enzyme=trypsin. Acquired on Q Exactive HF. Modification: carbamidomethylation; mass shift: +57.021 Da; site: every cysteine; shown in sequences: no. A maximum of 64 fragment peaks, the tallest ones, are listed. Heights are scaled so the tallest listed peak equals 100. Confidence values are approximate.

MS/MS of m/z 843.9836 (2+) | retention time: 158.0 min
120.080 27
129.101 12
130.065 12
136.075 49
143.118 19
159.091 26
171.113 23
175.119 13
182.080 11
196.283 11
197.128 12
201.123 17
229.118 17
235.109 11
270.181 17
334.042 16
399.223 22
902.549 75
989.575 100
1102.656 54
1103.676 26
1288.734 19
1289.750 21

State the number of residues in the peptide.
The peptide has 15 residues.

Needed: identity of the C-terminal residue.
Arginine [R].

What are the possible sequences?
AVVEWLSPLFSILGR
Confidence in the match: very strong
Other candidates: none found

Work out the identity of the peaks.
175.119: y1
902.549: y8
989.575: y9
1102.656: y10
1288.734: y11
171.113: b2
270.181: b3
399.223: b4
143.118: a2
201.123: int(LS)
229.118: int(VE)
235.109: int(FS)
120.080: imm. F
159.091: imm. W

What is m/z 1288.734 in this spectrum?
At m/z 1288.734 the ion is y11, which denotes the last 11 residues (WLSPLFSILGR), charge 1+.

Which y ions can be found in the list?
y1, y8, y9, y10 and y11.